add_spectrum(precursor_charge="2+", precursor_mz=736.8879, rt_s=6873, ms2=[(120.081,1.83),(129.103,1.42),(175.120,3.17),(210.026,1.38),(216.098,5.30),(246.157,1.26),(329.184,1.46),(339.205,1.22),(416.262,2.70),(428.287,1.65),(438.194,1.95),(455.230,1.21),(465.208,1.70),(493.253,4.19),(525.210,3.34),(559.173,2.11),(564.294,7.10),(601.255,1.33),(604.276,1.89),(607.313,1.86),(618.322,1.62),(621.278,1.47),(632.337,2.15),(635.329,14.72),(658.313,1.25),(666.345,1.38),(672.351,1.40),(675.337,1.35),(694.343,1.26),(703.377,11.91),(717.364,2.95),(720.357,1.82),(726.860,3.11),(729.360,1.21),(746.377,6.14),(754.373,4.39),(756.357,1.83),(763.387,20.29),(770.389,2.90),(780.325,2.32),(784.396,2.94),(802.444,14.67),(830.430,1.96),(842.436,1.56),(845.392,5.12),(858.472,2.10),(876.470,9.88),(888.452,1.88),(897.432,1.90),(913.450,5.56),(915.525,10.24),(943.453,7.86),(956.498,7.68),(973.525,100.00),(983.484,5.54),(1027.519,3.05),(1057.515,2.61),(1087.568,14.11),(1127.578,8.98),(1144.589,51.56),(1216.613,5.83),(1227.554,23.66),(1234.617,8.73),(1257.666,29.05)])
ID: SQLGNPLQAAGNFR
Estimated confidence: 0.99
Formula: C63H101N21O20
Explained intensity: 59%
Cleavages seen: 10 of 13
Order not fixed by the main ion series: S1-Q2, G11-F13
Peak identities: 120.081: Imm-F, 175.120: y1, 216.098: b2, 329.184: b3, 339.205: int PLQ, 493.253: y4, 564.294: y5, 635.329: y6, 763.387: y7, 876.470: y8, 956.498: y9-NH3, 973.525: y9, 1087.568: y10, 1144.589: y11, 1257.666: y12

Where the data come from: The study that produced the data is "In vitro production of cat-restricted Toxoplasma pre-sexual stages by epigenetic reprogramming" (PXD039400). The study covers Homo sapiens and Toxoplasma gondii RH. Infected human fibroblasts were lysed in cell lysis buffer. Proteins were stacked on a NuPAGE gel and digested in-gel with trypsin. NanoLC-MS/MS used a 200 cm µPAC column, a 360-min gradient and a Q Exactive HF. Conditions of this sample: strain: RH AP2XII-1 mAID / AP2XI-2 mAID; material: infected human foreskin fibroblast cells; genotype: AP2XII-1 and AP2XI-2 conditional double knockdown (auxin-inducible degron); treatment: indole-3-acetic acid (AP2 depletion); time: 48 h; medium: DMEM with 10% fetal bovine serum. Enzyme used for proteolysis: trypsin. Acquired on Q Exactive HF.